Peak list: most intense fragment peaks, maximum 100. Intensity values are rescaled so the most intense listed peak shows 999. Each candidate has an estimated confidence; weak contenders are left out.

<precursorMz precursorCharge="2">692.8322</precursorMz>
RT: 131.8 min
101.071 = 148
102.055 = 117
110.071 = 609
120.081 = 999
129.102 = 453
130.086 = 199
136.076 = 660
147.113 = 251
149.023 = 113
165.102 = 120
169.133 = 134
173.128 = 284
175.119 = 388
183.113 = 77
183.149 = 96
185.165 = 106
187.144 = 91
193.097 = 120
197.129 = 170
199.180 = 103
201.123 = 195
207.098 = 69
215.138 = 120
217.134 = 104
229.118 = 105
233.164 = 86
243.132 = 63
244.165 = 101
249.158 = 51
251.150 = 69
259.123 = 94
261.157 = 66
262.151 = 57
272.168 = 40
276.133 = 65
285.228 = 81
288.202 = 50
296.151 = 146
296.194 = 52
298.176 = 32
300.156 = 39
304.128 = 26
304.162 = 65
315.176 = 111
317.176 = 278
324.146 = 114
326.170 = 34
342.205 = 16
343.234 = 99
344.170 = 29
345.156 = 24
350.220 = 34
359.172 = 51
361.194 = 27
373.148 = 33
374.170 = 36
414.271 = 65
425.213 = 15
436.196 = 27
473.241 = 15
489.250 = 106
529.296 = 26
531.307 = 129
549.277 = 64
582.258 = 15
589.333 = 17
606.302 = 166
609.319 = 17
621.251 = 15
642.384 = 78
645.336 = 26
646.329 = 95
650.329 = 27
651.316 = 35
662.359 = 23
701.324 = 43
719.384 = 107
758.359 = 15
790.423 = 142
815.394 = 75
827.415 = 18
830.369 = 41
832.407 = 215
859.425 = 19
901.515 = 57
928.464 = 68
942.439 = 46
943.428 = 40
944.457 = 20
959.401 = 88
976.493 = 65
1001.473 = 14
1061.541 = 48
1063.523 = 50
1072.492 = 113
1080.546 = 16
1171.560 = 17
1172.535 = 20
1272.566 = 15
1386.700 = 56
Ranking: {"GYTSWAIGLTC(+57.02)R": "90%"}
Formula: C61H93N17O18S | Calculated monoisotopic mass: 1383.6605 Da | Precursor error: -7.7 ppm | Neutral mass: 1383.650 Da | Order not fixed by the main ion series: G1-T3, T10-C11
Assigned peaks: 175.119 is y1 | 436.196 is y3 | 549.277 is y4 | 606.302 is y5 | 719.384 is y6 | 790.423 is y7 | 976.493 is y8 | 1063.523 is y9 | 304.128 is b3-H2O | 193.097 is a2 | 136.076 is immonium Y

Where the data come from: Origin (species): Schistosoma mansoni. Experimental condition: material: male head; time: adult, 45 days after mouse infection; sex: male. Digestion enzyme: trypsin.